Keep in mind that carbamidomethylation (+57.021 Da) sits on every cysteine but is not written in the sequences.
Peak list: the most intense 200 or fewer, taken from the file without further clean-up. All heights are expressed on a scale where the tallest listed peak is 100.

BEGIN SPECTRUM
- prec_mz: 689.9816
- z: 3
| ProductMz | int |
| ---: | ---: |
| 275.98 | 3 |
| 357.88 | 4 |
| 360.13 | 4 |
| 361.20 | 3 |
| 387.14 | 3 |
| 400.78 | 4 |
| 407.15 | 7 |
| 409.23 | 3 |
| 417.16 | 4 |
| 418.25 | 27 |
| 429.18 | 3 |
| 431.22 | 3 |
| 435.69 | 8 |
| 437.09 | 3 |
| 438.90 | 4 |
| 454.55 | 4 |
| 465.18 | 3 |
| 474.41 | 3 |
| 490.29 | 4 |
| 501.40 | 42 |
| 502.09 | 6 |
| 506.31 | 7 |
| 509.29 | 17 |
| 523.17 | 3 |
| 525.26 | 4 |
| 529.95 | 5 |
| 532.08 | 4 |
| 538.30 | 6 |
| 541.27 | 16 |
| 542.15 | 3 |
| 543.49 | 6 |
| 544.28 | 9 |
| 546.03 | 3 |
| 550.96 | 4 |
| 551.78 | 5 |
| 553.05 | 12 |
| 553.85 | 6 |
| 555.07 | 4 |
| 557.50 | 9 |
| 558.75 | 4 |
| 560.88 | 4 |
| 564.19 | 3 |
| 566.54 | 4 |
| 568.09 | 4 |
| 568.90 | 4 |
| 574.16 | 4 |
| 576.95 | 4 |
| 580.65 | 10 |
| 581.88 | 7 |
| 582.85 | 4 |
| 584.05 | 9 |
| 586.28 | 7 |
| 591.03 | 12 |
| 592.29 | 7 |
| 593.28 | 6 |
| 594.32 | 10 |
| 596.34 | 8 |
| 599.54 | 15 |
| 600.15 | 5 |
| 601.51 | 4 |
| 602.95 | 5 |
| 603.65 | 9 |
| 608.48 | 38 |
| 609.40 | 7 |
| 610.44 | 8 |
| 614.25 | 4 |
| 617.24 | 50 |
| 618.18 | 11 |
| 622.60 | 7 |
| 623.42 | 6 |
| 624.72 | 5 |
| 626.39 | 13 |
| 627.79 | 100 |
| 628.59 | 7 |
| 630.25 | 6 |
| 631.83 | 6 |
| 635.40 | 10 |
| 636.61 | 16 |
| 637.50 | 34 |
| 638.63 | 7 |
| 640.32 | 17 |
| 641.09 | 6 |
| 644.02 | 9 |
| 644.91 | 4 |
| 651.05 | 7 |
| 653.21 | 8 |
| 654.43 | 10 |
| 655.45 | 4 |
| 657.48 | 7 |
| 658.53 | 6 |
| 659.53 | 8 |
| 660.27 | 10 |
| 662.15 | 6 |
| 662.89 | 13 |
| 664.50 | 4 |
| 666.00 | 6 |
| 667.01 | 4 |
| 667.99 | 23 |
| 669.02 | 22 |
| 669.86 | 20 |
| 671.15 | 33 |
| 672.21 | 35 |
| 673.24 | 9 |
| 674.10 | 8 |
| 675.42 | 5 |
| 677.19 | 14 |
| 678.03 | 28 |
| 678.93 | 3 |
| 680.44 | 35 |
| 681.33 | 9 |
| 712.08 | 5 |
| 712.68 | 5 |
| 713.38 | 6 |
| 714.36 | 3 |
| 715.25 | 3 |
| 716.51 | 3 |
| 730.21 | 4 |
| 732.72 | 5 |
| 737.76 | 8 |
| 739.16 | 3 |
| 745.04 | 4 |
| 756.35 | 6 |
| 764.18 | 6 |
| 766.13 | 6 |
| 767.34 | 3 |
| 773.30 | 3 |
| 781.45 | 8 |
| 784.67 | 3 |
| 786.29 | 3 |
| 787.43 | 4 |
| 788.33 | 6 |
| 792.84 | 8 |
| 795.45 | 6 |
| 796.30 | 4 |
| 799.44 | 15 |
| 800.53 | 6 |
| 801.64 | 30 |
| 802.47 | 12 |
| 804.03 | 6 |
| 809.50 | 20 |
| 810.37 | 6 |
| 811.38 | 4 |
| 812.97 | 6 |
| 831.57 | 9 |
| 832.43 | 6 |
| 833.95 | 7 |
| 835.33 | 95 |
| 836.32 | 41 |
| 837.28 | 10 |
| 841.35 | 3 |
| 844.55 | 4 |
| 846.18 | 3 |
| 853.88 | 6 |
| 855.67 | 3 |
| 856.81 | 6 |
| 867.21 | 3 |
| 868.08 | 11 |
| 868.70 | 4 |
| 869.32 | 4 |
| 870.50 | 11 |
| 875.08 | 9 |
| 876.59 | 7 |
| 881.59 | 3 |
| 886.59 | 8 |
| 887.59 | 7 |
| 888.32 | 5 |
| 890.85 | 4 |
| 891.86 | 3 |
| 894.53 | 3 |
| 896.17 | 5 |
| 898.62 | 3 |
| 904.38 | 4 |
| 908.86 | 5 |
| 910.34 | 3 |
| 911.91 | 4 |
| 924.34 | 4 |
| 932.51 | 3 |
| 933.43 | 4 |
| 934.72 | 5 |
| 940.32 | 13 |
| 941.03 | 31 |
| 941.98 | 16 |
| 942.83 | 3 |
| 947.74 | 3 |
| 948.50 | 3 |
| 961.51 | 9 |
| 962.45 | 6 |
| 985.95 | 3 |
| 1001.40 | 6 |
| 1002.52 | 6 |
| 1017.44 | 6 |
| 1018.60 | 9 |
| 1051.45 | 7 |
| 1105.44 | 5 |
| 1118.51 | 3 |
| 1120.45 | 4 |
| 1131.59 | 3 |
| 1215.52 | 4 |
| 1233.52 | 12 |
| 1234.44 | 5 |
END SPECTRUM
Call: KVEEALEAM[Oxidation]SEPEAMEMK [near certain]
Modifications: oxidation on M9 | Molecular formula: C85H142N20O33S3 | Monoisotopic mass: 2066.9210 Da | Precursor mass error: +0.9 ppm | Bonds covered: 7 of 17 | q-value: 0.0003 | Organism: Ceratopteris richardii | Observed mass: 2066.923 Da
Annotation: 407.15 -> y3 | 418.25 -> y7 2+ | 435.69 -> b8 2+ | 509.29 -> b9 2+ | 538.30 -> y4 | 553.05 -> b10 2+ | 608.48 -> b11-H2O 2+ | 617.24 -> b11 2+ | 635.40 -> y11 2+ | 799.44 -> b7 | 800.53 -> b7 iso1 | 831.57 -> b15 2+ | 835.33 -> y7 | 836.32 -> y7 iso1 | 870.50 -> b8 | 961.51 -> b17 2+ or y17-H2O 2+ | 1051.45 -> y9 | 1233.52 -> b11 | 1234.44 -> b11 iso1

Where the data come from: Sample: Ceratopteris richardii. Experimental condition: run type: fraction series; material: frond extract; extract: native extract, size exclusion chromatography. The proteins were cleaved with trypsin. Measured on Orbitrap Fusion. Fragments were measured at unit resolution, so match them within 0.5 m/z.